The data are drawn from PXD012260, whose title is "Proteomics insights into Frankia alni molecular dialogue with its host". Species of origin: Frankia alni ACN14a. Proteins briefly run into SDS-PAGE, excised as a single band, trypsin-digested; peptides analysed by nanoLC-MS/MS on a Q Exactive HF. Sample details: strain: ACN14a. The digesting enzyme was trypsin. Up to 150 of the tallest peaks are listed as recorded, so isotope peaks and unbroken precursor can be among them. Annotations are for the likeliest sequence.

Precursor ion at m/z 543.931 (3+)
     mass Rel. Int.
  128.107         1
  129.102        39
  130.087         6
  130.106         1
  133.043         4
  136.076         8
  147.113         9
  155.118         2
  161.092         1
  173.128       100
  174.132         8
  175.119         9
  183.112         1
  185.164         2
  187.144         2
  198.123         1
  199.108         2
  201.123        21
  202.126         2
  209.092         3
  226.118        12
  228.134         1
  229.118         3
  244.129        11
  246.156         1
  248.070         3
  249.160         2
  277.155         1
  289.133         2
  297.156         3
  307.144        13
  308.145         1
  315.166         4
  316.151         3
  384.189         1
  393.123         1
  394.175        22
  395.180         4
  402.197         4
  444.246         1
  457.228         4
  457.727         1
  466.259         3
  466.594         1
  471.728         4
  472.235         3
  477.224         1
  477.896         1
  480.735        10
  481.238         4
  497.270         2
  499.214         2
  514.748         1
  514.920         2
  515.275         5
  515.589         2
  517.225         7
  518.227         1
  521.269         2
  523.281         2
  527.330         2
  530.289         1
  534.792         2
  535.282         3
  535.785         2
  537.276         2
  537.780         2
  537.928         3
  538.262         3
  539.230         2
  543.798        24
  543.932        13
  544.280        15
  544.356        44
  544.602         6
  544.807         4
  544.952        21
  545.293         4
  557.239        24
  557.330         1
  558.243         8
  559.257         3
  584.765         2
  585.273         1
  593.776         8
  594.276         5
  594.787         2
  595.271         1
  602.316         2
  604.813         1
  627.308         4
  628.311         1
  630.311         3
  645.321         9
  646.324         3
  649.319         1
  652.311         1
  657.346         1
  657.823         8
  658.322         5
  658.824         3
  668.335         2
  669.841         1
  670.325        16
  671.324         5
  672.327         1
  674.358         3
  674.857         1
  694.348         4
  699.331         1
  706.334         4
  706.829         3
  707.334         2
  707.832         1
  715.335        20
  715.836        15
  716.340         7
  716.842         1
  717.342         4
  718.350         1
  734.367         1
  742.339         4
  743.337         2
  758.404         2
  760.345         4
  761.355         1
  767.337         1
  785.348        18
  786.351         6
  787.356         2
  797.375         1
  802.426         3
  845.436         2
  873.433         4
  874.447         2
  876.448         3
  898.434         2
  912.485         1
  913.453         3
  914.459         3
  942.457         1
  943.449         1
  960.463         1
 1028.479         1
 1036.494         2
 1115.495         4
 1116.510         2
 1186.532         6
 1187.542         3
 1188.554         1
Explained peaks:
m/z 147.113: y1 +K
m/z 307.144: y2 +C(+57.02)
m/z 394.175: y3 +S
m/z 557.239: y4 +Y
m/z 670.325: y5 +L
m/z 785.348: y6 +D
m/z 913.453: y7 +K
m/z 457.228: y7^2
m/z 1028.479: y8 +D
m/z 1115.495: y9 +S
m/z 1186.532: y10 +A
m/z 593.776: y10^2
m/z 657.823: y11^2 +K
m/z 715.335: y12^2 +D
m/z 477.224: y12^3
m/z 514.920: y13^3 +L
m/z 201.123: b2 +SL
m/z 316.151: b3 +D
m/z 444.246: b4 +K
m/z 515.275: b5 +A
m/z 602.316: b6 +S
m/z 845.436: b8 +DK
m/z 960.463: b9 +D
m/z 480.735: b9^2
m/z 537.276: b10^2 +L
m/z 742.339: b13^2 +YSC(+57.02)
m/z 129.102: y1-18
m/z 130.087: y1-17
m/z 289.133: y2-18
m/z 539.230: y4-18
m/z 652.311: y5-18
m/z 767.337: y6-18
m/z 584.765: y10-18^2
m/z 706.334: y12-18^2
m/z 183.112: b2-18
m/z 497.270: b5-18
m/z 699.331: b7-18
m/z 942.457: b9-18
m/z 471.728: b9-18^2
m/z 173.128: a2
m/z 537.928: parent-18^3
m/z 538.262: parent-17^3
m/z 543.932: parent^3
m/z 229.118: int. LD
m/z 244.129: int. DK
m/z 248.070: int. SC(+57.02)
m/z 249.160: int. LY-28
m/z 277.155: int. LY
m/z 315.166: int. DKA
m/z 402.197: int. DKAS
m/z 133.043: imm C(cam)
m/z 136.076: imm Y
m/z 130.106: y1-18 iso1
m/z 174.132: a2 iso1
m/z 202.126: b2 iso1
m/z 308.145: y2 iso1
m/z 395.180: y3 iso1
m/z 457.727: y7^2 iso1
m/z 472.235: b9-18^2 iso1
m/z 481.238: b9^2 iso1
m/z 537.780: b10^2 iso1
m/z 558.243: y4 iso1
m/z 594.276: y10^2 iso1
m/z 658.322: y11^2 iso1
m/z 658.824: y11^2 iso2
m/z 671.324: y5 iso1
m/z 672.327: y5 iso2
m/z 706.829: y12-18^2 iso1
m/z 707.334: y12-18^2 iso2
m/z 707.832: y12-18^2 iso3
m/z 715.836: y12^2 iso1
m/z 716.340: y12^2 iso2
m/z 716.842: y12^2 iso3
m/z 786.351: y6 iso1
m/z 787.356: y6 iso2
m/z 914.459: y7 iso1
m/z 1187.542: y10 iso1
m/z 1188.554: y10 iso2
Plausible peptides:
1. SLDKASDKDLYSC(+57.02)K	0.99
Modifications: carbamidomethylation on C13; Elemental formula: C68H112N18O26S; Intensity explained: 66%; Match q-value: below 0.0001; Residues the ladder does not order: none